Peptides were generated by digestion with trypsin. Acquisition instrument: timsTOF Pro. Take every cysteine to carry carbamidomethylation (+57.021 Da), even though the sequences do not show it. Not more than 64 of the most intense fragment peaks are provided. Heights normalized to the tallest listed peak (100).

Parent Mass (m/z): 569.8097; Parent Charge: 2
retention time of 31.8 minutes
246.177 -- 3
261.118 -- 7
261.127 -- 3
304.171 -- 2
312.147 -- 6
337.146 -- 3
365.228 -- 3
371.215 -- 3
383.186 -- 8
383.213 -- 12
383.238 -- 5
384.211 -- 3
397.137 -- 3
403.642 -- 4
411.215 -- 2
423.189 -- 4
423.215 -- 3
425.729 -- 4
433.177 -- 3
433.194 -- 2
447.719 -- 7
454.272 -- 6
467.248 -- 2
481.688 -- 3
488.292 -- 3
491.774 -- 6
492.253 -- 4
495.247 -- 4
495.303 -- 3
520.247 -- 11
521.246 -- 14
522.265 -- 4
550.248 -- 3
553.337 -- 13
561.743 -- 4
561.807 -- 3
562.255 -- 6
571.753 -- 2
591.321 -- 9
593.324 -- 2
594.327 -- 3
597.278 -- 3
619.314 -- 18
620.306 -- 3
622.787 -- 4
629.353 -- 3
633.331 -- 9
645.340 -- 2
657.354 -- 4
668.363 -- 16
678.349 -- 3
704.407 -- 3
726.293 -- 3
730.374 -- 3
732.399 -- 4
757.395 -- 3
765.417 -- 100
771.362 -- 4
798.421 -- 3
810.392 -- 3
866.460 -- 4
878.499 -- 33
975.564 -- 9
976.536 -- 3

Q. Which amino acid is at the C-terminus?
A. K, that is, lysine.

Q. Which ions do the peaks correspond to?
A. {"y2 +VK": 246.18, "y3 +H": 383.24, "y4 +A": 454.27, "y5 +V": 553.34, "y6 +D": 668.36, "y7 +P": 765.42, "y7++": 383.21, "y8 +L": 878.50, "y9 +P": 975.56, "y9++": 488.29, "b2 +YP": 261.13, "y3-H2O": 365.23, "int. PDVA": 383.19, "int. PDVAH": 520.25, "int. PLPDVA": 593.32, "int. PDVAHV": 619.31}

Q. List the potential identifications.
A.
#1 YPLPDVAHVK [99%]

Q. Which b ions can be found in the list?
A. b2.

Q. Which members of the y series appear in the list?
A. y2, y3, y4, y5, y6, y7, y8 and y9.